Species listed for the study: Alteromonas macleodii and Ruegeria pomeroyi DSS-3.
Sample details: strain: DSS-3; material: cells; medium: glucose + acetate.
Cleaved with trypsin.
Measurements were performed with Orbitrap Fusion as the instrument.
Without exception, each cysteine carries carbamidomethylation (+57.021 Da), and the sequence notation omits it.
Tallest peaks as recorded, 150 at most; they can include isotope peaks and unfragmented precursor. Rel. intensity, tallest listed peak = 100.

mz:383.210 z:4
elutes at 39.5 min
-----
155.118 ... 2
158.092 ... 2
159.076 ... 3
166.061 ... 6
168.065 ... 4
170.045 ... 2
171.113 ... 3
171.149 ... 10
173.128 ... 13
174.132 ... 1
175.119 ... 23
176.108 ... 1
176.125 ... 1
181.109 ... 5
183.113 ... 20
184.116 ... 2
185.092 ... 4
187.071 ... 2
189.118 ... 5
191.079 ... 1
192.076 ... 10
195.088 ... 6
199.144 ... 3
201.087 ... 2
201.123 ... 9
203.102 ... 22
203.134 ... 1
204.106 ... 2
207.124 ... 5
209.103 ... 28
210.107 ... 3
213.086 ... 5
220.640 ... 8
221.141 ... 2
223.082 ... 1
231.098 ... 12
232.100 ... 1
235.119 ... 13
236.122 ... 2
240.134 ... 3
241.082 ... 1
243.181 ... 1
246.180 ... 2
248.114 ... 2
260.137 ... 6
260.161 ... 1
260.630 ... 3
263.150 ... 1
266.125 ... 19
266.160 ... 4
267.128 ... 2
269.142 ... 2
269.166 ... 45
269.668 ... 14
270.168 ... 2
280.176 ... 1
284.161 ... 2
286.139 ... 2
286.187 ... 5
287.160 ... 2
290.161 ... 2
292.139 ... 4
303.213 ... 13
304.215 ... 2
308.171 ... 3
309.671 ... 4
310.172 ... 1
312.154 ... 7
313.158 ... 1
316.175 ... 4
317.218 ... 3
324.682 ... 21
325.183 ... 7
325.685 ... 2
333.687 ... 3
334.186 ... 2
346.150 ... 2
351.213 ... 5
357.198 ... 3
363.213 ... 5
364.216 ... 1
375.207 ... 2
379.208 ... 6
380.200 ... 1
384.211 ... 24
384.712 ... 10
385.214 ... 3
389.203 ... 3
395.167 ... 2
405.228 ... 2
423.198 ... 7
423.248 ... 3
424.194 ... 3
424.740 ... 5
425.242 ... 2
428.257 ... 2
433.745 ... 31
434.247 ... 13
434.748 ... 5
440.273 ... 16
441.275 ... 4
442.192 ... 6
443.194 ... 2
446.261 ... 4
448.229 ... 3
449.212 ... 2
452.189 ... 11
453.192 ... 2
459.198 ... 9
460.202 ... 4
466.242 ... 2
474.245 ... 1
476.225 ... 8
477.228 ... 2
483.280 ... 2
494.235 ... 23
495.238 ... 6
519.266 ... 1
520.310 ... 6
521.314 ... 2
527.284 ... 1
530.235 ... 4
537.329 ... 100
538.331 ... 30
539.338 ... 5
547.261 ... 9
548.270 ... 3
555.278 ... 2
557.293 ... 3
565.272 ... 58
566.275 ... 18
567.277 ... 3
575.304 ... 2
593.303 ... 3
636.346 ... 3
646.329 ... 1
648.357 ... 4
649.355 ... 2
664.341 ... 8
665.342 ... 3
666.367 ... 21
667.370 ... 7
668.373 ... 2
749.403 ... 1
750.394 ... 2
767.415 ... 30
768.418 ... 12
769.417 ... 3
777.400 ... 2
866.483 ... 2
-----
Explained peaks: 158.092: y(1)-NH3+, 159.076: int. DA-CO, 171.113: int. GI, 171.149: int. VV-CO, 173.128: int. VT-CO, 174.132: int. VT-CO 13C, 175.119: y(1)+, 181.109: a(2)+, 183.113: int. VT-H2O, 184.116: int. VT-H2O 13C, 187.071: int. DA, 195.088: int. HG, 199.144: int. VV, 201.123: int. VT, 203.102: int. TE-CO, 204.106: int. TE-CO 13C, 207.124: int. PH-CO, 209.103: b(2)+, 210.107: b(2)+ 13C, 213.086: int. TE-H2O, 220.640: y(3)++, 221.141: y(3)++ 13C, 231.098: int. TE, 232.100: int. TE 13C, 235.119: int. PH, 236.122: int. PH 13C, 248.114: b(3)-H2O+, 266.125: b(3)+, 266.160: int. HK, 267.128: b(3)+ 13C, 269.166: y(4)++, 269.668: y(4)++ 13C, 270.168: y(4)++ 13C2, 286.139: int. GID, 286.187: y(2)-NH3+, 303.213: y(2)+, 304.215: y(2)+ 13C, 308.171: int. HGI, 324.682: y(5)-H2O++, 325.183: y(5)-H2O++ 13C, 325.685: y(5)-H2O++ 13C2, 333.687: y(5)++, 334.186: y(5)++ 13C, 351.213: a(4)+, 363.213: int. PHK, 364.216: int. PHK 13C, 375.207: y(6)-H2O++, 379.208: b(4)+, 423.198: int. HGID, 423.248: y(3)-NH3+, 424.740: y(7)-H2O++, 425.242: y(7)-H2O++ 13C, 433.745: y(7)++, 434.247: y(7)++ 13C, 434.748: y(7)++ 13C2, 440.273: y(3)+, 441.275: y(3)+ 13C, 466.242: a(5)+, 476.225: b(5)-H2O+, 477.228: b(5)-H2O+ 13C, 483.280: y(8)++, 494.235: b(5)+, 495.238: b(5)+ 13C, 537.329: y(4)+, 538.331: y(4)+ 13C, 539.338: y(4)+ 13C2, 547.261: b(6)-H2O+, 565.272: b(6)+, 566.275: b(6)+ 13C, 567.277: b(6)+ 13C2, 636.346: a(7)+, 646.329: b(7)-H2O+, 648.357: y(5)-H2O+, 649.355: y(5)-H2O+ 13C, 664.341: b(7)+, 665.342: b(7)+ 13C, 666.367: y(5)+, 667.370: y(5)+ 13C, 668.373: y(5)+ 13C2, 749.403: y(6)-H2O+, 750.394: y(6)-NH3+, 767.415: y(6)+, 768.418: y(6)+ 13C, 769.417: y(6)+ 13C2, 866.483: y(7)+
Sequence: AHGIDAVVTEPHKR
Confidence in the match: confident, 99%
Molecular formula: C66H108N22O20; Matched intensity: 79%; Protein match: NADH-ubiquinone oxidoreductase family protein (SPO0482, Q5LW61); Measured neutral mass: 1528.811 Da